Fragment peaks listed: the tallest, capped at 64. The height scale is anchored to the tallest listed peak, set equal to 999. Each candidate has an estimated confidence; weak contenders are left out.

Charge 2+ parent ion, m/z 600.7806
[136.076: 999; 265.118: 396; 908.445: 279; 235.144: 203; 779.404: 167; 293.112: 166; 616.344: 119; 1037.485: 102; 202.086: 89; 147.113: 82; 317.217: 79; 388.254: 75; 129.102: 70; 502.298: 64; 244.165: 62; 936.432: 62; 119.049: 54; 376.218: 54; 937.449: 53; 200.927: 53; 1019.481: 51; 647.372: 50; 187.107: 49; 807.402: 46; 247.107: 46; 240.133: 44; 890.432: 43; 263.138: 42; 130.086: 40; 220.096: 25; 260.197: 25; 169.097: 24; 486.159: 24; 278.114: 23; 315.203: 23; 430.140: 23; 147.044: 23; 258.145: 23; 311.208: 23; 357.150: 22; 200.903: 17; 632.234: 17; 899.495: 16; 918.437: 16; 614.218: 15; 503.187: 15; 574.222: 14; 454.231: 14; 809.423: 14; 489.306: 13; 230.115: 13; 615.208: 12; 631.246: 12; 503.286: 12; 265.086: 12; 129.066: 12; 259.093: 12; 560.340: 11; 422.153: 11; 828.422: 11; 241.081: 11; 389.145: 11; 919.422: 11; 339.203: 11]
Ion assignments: 147.113 y1, 260.197 y2, 317.217 y3, 388.254 y4, 502.298 y5, 616.344 y6, 779.404 y7, 908.445 y8, 1037.485 y9, 293.112 b2, 422.153 b3, 129.102 y1-H2O, 130.086 y1-NH3, 890.432 y8-H2O, 1019.481 y9-H2O, 265.118 a2, 129.066 internal AG, 241.081 internal EE-H2O, 259.093 internal EE, 278.114 internal YN, 357.150 internal NNAG, 136.076 immonium Y
Best hit: YEEYNNAGLK
Confidence in the match: 0.99
Next best: nothing close
Modifications: none
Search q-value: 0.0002
Protein match: Glutathione S-transferase D1 isoform X1 (409490, A0A7M7GUY7)
Location: 218-227
Organism: Apis mellifera
Precursor neutral mass: 1199.547 Da
Stretches of unproven order: none

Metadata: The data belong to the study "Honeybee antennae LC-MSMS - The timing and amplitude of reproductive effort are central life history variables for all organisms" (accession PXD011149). Origin (species): Apis mellifera. Proteolysis: trypsin. Acquired on Q Exactive.